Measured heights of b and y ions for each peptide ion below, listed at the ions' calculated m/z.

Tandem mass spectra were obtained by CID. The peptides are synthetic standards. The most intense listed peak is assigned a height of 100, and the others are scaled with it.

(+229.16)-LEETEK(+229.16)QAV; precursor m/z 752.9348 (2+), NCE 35
343.254 18 b1
472.297 30 b2
517.290 1 y7²⁺
581.811 1 y8²⁺
594.847 40 b6²⁺
601.339 30 b3
658.877 100 b7²⁺
674.440 47 y4
694.395 87 b8²⁺
702.387 20 b4
803.482 16 y5
831.430 32 b5
904.530 32 y6
1033.573 31 y7
1162.615 34 y8
1188.688 3 b6

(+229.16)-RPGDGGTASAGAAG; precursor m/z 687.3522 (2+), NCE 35
386.271 8 b1
471.254 2 b8²⁺
514.770 5 b9²⁺
540.346 1 b3
550.288 6 b10²⁺
578.799 28 b11²⁺
605.289 3 y8
614.318 37 b12²⁺
649.836 41 b13²⁺
655.372 100 b4
712.394 2 b5
719.332 12 y10
941.500 2 b8
988.433 7 y13
1028.532 1 b9
1099.569 2 b10
1227.628 1 b12

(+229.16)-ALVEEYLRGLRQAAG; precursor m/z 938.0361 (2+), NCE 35
301.207 41 b1
346.172 4 y4
414.291 59 b2
471.286 4 y9²⁺
502.273 13 y5
513.360 54 b3
552.817 13 y10²⁺
602.350 26 b8²⁺
615.357 13 y6
617.339 26 y11²⁺
630.861 11 b9²⁺
642.402 93 b4
672.379 72 y7
681.860 11 y12²⁺
687.403 17 b10²⁺
731.394 20 y13²⁺
765.454 89 b11²⁺
771.445 100 b5
787.936 24 y14²⁺
828.480 20 y8
829.483 35 b12²⁺
865.002 39 b13²⁺
900.520 89 b14²⁺
1047.592 30 b7
1104.627 57 y10
1203.693 43 b8
1233.670 57 y11
1260.715 7 b9
1362.712 9 y12
1373.799 13 b10
1461.781 7 y13
1574.865 7 y14
1657.959 7 b12

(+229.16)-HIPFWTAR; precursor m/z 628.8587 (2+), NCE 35
340.679 1 y5²⁺
347.204 2 y3
362.721 2 b4²⁺
367.229 45 b1
455.760 2 b5²⁺
480.313 47 b2
506.284 3 b6²⁺
533.283 4 y4
680.352 2 y5
724.434 8 b4
777.404 100 y6
890.488 34 y7
910.514 5 b5
1011.561 2 b6
1082.599 6 b7